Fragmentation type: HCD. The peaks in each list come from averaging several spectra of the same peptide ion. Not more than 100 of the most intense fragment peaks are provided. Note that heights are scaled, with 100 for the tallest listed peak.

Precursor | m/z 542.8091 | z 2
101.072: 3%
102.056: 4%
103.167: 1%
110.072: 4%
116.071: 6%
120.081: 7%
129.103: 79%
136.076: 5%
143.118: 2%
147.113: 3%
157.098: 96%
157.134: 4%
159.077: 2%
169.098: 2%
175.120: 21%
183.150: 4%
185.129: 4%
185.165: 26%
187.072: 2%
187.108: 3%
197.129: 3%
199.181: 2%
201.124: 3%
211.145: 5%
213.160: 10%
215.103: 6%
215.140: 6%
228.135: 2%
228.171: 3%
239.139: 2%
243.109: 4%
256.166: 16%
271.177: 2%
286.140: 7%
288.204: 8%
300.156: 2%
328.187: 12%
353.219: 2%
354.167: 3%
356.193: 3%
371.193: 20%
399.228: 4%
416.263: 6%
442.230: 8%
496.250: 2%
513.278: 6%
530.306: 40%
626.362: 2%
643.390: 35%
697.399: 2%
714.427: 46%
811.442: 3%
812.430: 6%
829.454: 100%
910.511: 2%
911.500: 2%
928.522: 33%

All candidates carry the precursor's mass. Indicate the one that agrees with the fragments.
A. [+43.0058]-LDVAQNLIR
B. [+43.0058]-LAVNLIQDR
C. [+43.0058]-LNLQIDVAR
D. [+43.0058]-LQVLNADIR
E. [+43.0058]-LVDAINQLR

E ([+43.0058]-LVDAINQLR). b and y ions with a match: 9 for A, 5 for B, 4 for C, 5 for D and 12 for E.

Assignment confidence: very high
Assignments:
175.120 → y1 +R
288.204 → y2 +L
416.263 → y3 +Q
530.306 → y4 +N
643.390 → y5 +I
714.427 → y6 +A
829.454 → y7 +D
928.522 → y8 +V
157.098 → b1 +[+43.0058]-L
256.166 → b2 +V
371.193 → b3 +D
442.230 → b4 +A
271.177 → y2-NH3
513.278 → y4-NH3
626.362 → y5-NH3
697.399 → y6-NH3
811.442 → y7-H2O
812.430 → y7-NH3
911.500 → y8-NH3
129.103 → a1
228.171 → a2
157.134 → int AI-CO
159.077 → int DA-CO
185.129 → int AI
187.072 → int DA
187.108 → int VD-CO
215.103 → int VD
228.135 → int IN
243.109 → int NQ
286.140 → int VDA
300.156 → int DAI
356.193 → int INQ
399.228 → int VDAI
101.072 → immonium Q